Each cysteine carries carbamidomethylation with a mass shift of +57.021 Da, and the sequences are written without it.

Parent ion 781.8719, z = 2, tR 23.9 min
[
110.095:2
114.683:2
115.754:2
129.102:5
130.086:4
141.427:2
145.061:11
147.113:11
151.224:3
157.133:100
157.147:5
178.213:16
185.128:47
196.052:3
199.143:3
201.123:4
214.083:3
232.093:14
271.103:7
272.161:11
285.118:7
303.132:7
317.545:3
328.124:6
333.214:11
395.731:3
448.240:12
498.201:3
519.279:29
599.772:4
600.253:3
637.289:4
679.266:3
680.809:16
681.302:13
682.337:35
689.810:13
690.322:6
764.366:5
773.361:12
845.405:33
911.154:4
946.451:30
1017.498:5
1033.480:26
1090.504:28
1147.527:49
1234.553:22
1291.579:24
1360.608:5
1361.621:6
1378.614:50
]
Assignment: AISGSGGSTYYADSVK (99%)
Modifications: none
Theoretical neutral mass: 1561.7260 Da
Error: +2.1 ppm
Order not shown by the fragments: A1-I2, S14-V15
Annotated peaks:
[
110.095:2 ?
114.683:2 ?
115.754:2 ?
129.102:5 y1-H2O
130.086:4 y1-NH3
141.427:2 ?
145.061:11 SG internal
147.113:11 y1
151.224:3 ?
157.133:100 a2
157.147:5 ?
178.213:16 ?
185.128:47 b2
196.052:3 ?
199.143:3 ?
201.123:4 IS internal
214.083:3 SGS-H2O internal
232.093:14 SGS internal
271.103:7 ?
272.161:11 b3
285.118:7 ?
303.132:7 GGST internal
317.545:3 ?
328.124:6 ?
333.214:11 y3
395.731:3 ?
448.240:12 y4
498.201:3 ?
519.279:29 y5
599.772:4 ?
600.253:3 ?
637.289:4 y13-H2O++
679.266:3 ?
680.809:16 y14-H2O++
681.302:13 y14-NH3++
682.337:35 y6
689.810:13 y14++
690.322:6 y14++ 13C
764.366:5 ?
773.361:12 parent-NH3++
845.405:33 y7
911.154:4 ?
946.451:30 y8
1017.498:5 ?
1033.480:26 y9
1090.504:28 y10
1147.527:49 y11
1234.553:22 y12
1291.579:24 y13
1360.608:5 y14-H2O
1361.621:6 y14-H2O 13C
1378.614:50 y14
]

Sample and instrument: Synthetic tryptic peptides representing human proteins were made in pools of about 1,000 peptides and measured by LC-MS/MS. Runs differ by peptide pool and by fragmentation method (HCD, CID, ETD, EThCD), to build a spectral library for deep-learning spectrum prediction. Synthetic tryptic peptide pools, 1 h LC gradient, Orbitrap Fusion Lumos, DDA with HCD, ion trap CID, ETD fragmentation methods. Recorded for this sample: run type: standard; material: synthetic tryptic peptide pool. MS/MS fragmentation: HCD. Origin: chemical peptide synthesis.